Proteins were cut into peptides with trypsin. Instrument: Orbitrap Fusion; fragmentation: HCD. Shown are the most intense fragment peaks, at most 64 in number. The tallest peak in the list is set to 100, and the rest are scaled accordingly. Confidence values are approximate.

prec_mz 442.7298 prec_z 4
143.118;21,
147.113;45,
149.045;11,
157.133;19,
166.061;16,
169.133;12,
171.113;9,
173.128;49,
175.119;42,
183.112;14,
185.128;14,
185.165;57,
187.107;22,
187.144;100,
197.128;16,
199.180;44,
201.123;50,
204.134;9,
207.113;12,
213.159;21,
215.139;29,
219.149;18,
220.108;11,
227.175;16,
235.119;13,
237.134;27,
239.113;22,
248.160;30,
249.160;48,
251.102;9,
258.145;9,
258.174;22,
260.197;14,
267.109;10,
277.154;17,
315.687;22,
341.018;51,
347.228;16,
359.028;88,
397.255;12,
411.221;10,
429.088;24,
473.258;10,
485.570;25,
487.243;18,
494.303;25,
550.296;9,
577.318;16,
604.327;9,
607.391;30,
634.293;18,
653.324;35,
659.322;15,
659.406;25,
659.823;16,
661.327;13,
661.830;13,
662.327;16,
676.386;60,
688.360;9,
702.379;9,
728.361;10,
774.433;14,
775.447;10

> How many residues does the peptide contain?
The peptide is 15 residues long.

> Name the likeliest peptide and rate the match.
TIVHENESIDDALRR
Match confidence: 99%

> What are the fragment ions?
187.144 [a_2] | 175.119 [y_1] | 215.139 [b_2] | 485.570 [y_12^3] | 258.174 [y_4^2] | 315.687 [y_5^2] | 197.128 [b_2-H2O] | 659.823 [y_11^2 isotope] | 659.322 [y_11^2] | 473.258 [y_8^2] | 728.361 [y_6-NH3]